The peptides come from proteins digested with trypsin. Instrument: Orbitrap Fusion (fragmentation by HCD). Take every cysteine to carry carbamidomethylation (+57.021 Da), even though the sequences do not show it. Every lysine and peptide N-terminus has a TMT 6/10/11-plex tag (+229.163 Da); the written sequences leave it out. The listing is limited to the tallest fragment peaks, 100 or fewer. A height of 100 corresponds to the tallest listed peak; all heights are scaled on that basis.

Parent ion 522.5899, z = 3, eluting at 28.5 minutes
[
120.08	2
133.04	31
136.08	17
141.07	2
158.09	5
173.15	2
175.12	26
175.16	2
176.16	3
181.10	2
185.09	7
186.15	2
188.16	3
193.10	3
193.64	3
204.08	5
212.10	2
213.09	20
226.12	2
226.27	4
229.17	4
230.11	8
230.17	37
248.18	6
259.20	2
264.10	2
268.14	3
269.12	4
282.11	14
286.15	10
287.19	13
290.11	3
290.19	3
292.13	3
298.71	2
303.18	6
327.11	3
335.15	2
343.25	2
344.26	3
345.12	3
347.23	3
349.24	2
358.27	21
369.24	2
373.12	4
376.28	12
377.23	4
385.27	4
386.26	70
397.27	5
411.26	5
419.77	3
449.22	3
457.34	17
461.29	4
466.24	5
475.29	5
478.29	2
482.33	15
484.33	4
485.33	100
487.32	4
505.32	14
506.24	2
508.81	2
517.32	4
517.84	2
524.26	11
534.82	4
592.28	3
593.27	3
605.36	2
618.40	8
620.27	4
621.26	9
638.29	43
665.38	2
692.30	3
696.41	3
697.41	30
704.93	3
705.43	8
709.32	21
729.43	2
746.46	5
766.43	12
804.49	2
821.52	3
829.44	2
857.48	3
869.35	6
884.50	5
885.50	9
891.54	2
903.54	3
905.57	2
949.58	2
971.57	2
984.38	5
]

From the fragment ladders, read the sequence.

The precursor m/z of 522.5899 at charge 3+ translates to a neutral mass of 1564.748 Da.

Here is the y series, read from the C-terminus and starting from water plus a proton (19.018):
y1 175.12: +156.10 = R
y2 303.18: +128.06 = Q
y3 466.24: +163.06 = Y
y5 638.29: +172.05 = perhaps D + G (order unknown)
y6 709.32: +71.03 = A
y7 869.35: +160.03 = C(+57.02)
y8 984.38: +115.03 = D
Between the last y ion and the whole peptide (MH+): 581.38 = residues left unassigned

We read the b series from the N-terminus, starting from a proton (1.007):
b1 287.19: +286.18 = G with the terminal +229.16
b2 386.26: +99.07 = V
b3 485.33: +99.07 = V
b5 697.41: +212.08 = perhaps D + P (order unknown)

Joining the ladders at b 485.33 and y 984.38: 97.05 = P

Result: GVVPDCA[172.05]YQR, incomplete where a mass is shown.

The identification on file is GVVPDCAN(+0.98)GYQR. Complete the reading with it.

172.05 Da is N(+0.98)G, whose residues add up to 172.048.
Whole peptide: calculated 1564.751 Da, measured 1564.748.

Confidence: 0.95
Assigned peaks:
175.12	y1
303.18	y2
466.24	y3
638.29	y5
709.32	y6
869.35	y7
984.38	y8
287.19	b1
386.26	b2
485.33	b3
697.41	b5
158.09	y1-NH3
286.15	y2-NH3
449.22	y3-NH3
506.24	y4-NH3
621.26	y5-NH3
692.30	y6-NH3
259.20	a1
358.27	a2
457.34	a3
185.09	internal-PD-CO
213.09	internal-PD
292.13	internal-YQ
373.12	internal-PDC
133.04	imm. C(cam)
136.08	imm. Y
230.17	whole tag